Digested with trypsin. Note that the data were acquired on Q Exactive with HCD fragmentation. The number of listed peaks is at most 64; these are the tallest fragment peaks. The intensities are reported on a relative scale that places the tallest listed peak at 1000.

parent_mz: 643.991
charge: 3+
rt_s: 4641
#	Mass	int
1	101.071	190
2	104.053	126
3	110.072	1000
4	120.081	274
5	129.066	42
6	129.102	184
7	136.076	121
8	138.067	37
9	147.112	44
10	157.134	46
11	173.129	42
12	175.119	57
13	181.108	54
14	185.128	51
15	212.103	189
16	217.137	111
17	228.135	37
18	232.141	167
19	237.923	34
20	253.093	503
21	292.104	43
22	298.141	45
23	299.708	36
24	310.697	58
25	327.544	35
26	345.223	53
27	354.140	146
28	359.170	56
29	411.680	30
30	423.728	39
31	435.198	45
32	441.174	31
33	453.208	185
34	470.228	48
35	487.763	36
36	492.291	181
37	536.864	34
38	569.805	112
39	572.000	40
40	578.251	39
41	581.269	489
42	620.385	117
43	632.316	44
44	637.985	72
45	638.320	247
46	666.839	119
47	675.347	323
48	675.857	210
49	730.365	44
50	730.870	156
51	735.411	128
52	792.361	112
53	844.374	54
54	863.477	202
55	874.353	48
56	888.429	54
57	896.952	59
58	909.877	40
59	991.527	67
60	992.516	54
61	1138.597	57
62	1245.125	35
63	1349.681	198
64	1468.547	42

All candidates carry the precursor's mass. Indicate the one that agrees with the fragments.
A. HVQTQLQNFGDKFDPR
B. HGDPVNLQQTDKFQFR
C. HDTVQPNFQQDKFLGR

The answer is C.

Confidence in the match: 0.99
Ion assignments: 175.12 y1, 232.14 y2, 345.22 y3, 492.29 y4, 620.39 y5, 310.70 y5++, 735.41 y6, 863.48 y7, 991.53 y8, 1138.60 y9, 569.81 y9++, 1349.68 y11, 675.35 y11++, 896.95 y15++, 253.09 b2, 354.14 b3, 453.21 b4, 581.27 b5, 792.36 b7, 423.73 y7-NH3++, 666.84 y11-NH3++, 730.37 y12-H2O++, 730.87 y12-NH3++, 888.43 y15-NH3++, 435.20 b4-H2O, 637.99 prec-H2O+++, 638.32 prec-NH3+++, 212.10 internal PN, 228.14 internal VQ, 359.17 internal PNF, 101.07 immonium Q, 110.07 immonium H, 120.08 immonium F